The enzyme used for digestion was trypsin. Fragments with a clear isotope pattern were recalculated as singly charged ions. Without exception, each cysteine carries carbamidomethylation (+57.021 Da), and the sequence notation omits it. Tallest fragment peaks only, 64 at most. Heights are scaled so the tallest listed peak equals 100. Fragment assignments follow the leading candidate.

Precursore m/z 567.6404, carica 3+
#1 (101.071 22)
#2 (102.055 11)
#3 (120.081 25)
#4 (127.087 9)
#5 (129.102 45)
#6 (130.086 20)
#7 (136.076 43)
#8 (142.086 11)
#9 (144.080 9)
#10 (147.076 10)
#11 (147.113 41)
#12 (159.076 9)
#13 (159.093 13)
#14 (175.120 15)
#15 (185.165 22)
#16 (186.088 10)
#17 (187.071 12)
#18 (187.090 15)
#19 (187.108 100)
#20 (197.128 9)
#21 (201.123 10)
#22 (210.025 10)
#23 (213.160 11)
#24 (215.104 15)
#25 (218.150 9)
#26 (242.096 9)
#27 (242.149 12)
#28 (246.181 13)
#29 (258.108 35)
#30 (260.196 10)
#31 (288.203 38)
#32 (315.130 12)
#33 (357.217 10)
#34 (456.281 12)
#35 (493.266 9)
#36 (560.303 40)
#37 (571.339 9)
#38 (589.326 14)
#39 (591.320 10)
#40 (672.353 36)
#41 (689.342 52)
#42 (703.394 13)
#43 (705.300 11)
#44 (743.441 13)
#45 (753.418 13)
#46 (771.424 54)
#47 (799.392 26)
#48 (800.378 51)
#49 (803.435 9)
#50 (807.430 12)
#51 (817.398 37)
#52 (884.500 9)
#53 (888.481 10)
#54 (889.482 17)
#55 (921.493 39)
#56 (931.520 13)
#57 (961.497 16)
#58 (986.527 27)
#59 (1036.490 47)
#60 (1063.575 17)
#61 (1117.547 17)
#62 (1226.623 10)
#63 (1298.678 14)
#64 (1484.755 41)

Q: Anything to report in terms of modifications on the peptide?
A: No reportable modification.

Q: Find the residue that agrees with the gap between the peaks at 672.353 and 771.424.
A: Observed 99.071, residue mass 99.068, matched to valine (V).

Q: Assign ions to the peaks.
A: 101.071 -> immonium Q; 102.055 -> immonium E; 129.102 -> y1-H2O; 130.086 -> y1-NH3; 147.113 -> y1; 201.123 -> a2; 246.181 -> y2; 315.130 -> internal-QEG; 357.217 -> b3; 456.281 -> b4; 560.303 -> y5; 672.353 -> b6; 689.342 -> y6; 753.418 -> b7-H2O; 771.424 -> b7; 799.392 -> y7-H2O; 800.378 -> y7-NH3; 817.398 -> y7; 884.500 -> b8

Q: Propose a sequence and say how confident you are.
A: IDKVTDVLQEGQEVK, probability 0.99

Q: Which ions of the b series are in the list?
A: b3, b4, b6, b7 and b8.

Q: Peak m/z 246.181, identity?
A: Ion: y2. m/z: 246.181. Corresponds to the last 2 residues (VK), charge 1+.

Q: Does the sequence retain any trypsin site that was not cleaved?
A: 1 left uncut: after K3.